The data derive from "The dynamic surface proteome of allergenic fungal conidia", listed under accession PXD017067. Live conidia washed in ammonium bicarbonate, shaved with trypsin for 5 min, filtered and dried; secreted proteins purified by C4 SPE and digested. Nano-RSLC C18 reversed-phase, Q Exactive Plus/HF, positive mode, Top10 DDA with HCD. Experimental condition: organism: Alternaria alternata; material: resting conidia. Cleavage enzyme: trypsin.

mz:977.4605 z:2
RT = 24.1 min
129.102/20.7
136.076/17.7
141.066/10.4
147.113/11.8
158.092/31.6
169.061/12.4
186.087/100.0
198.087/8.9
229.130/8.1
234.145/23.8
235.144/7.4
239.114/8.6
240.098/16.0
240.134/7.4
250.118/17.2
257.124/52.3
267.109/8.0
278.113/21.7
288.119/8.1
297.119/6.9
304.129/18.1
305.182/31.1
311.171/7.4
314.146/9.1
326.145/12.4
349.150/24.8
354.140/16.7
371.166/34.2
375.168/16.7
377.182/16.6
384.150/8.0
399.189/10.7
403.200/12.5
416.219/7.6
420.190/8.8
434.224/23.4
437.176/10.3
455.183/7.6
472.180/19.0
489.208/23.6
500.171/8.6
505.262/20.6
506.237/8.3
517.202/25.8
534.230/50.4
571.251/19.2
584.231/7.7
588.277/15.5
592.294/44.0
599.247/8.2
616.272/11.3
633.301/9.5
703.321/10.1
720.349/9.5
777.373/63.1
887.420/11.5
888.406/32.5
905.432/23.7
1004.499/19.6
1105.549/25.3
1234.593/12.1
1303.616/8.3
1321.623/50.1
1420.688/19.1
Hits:
- NAANYVSETVQGQSAEASK (99%)
Molecular formula: C80H128N24O33; Theoretical neutral mass: 1952.9076 Da; Explained intensity: 78%; Bond coverage: 16 of 18; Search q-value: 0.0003
Explained peaks: 129.102 -> y1-H2O | 136.076 -> imm. Y | 147.113 -> y1 | 158.092 -> a2 | 169.061 -> b2-NH3 | 186.087 -> b2 | 229.130 -> a3 | 234.145 -> y2 | 239.114 -> b3-H2O | 240.098 -> b3-NH3 | 250.118 -> int NY-CO | 257.124 -> b3 | 278.113 -> int NY | 288.119 -> int SAE | 305.182 -> y3 | 314.146 -> int QGQ | 349.150 -> int ANY | 354.140 -> b4-NH3 | 371.166 -> b4 | 377.182 -> int NYV | 420.190 -> int AANY | 434.224 -> y4 | 505.262 -> y5 | 506.237 -> a5 | 517.202 -> b5-NH3 | 534.230 -> b5 | 592.294 -> y6 | 616.272 -> b6-NH3 | 633.301 -> b6 | 703.321 -> y7-NH3 | 720.349 -> y7 | 777.373 -> y8 | 887.420 -> y9-H2O | 888.406 -> y9-NH3 | 905.432 -> y9 | 1004.499 -> y10 | 1105.549 -> y11 | 1303.616 -> y13-H2O | 1321.623 -> y13 | 1420.688 -> y14